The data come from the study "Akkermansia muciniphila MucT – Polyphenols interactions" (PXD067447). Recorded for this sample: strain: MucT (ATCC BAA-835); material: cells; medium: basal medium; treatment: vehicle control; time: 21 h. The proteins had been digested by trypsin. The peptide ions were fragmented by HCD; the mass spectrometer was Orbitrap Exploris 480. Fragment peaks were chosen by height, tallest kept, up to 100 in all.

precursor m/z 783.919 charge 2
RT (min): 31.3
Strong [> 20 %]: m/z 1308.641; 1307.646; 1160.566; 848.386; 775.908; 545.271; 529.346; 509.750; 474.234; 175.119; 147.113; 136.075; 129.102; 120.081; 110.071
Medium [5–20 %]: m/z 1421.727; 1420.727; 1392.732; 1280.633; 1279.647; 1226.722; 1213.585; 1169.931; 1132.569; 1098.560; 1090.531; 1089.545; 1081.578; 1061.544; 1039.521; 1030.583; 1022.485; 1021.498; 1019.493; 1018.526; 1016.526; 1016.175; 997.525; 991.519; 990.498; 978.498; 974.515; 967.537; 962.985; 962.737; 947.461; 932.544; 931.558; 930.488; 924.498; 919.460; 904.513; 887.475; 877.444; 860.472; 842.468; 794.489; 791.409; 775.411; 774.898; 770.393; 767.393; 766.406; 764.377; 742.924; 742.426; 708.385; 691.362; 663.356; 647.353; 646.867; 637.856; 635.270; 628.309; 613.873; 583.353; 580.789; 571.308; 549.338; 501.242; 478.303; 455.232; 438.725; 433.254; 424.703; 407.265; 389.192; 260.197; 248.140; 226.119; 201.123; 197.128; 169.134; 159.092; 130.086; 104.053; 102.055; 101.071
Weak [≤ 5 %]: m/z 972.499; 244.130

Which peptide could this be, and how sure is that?
1) RAYEDVNVAAAFLK (prob. 99%)

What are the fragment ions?
147.113: y1+, 260.197: y2+, 407.265: y3+, 478.303: y4+, 549.338: y5+, 932.544: y9+, 635.270: b5+, 848.386: b7+, 424.703: b7++, 947.461: b8+, 474.234: b8++, 509.750: b9++, 1089.545: b10+, 545.271: b10++, 1160.566: b11+, 580.789: b11++, 1307.646: b12+, 1420.727: b13+, 129.102: y1-H2O+, 130.086: y1-NH3+, 1392.732: y13-H2O+, 501.242: b9-NH3++, 919.460: a8+, 1061.544: a10+, 1132.569: a11+, 1279.647: a12+, 775.411: parent-NH3++, 102.055: imm E, 120.081: imm F, 136.075: imm Y, 775.908: parent-NH3++ 13C, 1308.641: b12+ 13C, 1421.727: b13+ 13C

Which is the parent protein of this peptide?
Uncharacterized protein (Amuc_1717, B2UMH9), residues 388 to 401.